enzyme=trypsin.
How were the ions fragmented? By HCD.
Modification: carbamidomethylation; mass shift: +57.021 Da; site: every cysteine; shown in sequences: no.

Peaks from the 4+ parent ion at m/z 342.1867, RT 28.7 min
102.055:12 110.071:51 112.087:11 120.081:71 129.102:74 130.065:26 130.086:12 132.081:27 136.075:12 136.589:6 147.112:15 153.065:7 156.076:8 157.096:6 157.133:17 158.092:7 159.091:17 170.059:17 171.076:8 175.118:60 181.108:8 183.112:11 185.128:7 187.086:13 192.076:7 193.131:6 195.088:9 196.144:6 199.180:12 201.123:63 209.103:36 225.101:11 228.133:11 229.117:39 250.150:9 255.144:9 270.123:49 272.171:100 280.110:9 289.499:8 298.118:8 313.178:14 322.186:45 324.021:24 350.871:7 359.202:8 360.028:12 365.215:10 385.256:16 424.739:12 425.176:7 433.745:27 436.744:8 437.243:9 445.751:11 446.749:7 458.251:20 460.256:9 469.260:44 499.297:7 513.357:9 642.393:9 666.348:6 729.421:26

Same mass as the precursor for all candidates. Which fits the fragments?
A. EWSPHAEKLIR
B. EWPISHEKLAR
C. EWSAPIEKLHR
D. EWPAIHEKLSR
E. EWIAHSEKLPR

E (EWIAHSEKLPR). Count of matched b and y ions: 2 for A, 2 for B, 2 for C, 2 for D and 13 for E.

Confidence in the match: 0.99
Ions assigned: y1 (175.118), y2 (272.171), y2 2+ (136.589), y3 (385.256), y3 2+ (193.131), y5 (642.393), y6 (729.421), y6 2+ (365.215), y7 2+ (433.745), y7 3+ (289.499), y8 2+ (469.260), y8 3+ (313.178), y9 3+ (350.871), y1-NH3 (158.092), y2-NH3 (255.144), y7-H2O 2+ (424.739), y8-H2O 2+ (460.256), b2-H2O (298.118), a1 (102.055), internal-IAH (322.186), internal-AHSE (425.176), immonium H (110.071), immonium R-NH3 (112.087), immonium W (159.091)